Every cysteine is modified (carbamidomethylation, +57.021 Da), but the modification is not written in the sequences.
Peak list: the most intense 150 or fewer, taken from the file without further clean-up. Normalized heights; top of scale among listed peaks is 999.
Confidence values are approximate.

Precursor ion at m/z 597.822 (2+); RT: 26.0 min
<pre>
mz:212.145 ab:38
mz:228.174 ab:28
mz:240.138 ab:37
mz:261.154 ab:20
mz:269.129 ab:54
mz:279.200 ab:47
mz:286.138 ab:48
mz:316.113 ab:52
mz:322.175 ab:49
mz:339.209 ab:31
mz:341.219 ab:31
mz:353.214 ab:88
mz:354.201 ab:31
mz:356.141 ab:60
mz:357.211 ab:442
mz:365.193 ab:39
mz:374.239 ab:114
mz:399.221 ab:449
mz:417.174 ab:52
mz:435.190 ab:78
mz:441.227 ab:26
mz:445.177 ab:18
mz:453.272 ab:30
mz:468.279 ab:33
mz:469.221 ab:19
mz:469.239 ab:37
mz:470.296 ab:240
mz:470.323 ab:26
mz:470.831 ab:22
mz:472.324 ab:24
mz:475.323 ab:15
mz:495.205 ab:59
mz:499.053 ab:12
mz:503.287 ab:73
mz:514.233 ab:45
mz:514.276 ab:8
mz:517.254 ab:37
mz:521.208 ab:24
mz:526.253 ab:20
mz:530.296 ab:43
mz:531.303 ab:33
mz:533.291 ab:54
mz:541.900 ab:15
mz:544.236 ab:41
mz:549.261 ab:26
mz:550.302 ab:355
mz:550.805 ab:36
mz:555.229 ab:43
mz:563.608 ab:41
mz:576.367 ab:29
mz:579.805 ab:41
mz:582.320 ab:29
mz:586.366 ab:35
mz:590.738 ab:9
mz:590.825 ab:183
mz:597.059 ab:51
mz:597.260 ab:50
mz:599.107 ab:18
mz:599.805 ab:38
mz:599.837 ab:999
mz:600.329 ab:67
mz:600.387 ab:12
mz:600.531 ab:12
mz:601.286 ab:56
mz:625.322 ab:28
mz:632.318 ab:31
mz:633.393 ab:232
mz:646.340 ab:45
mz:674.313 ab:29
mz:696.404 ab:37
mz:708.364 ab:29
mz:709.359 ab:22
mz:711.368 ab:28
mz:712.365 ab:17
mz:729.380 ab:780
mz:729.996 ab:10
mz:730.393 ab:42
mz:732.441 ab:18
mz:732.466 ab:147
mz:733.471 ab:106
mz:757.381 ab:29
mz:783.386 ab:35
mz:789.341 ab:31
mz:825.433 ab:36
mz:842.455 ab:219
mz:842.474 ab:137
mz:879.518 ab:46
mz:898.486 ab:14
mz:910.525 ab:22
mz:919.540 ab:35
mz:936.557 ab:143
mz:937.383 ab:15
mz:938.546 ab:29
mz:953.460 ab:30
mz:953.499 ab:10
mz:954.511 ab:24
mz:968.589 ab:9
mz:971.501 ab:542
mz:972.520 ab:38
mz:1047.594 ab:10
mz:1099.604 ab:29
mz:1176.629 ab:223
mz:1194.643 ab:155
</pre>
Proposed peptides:
1) EEGFVGTSLKK, probability 0.90
Modifications: none; Matched intensity: 11%; Bond coverage: 7 of 10; Residues whose order the peaks leave open: S8-K11
Fragment ions:
316.113 → b3
445.177 → b4-18
475.323 → y4
533.291 → y10^2+
544.236 → b5-18
576.367 → y5
633.393 → y6
732.466 → y7
733.471 → y7 isotope
789.341 → b8-18
879.518 → y8
919.540 → y9-17
936.557 → y9
1047.594 → y10-18

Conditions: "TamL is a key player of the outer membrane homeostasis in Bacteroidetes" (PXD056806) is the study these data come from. Organism of origin: Flavobacterium johnsoniae. Recorded for this sample: medium: CYE medium. The sample was digested using trypsin. The instrument used was timsTOF Pro.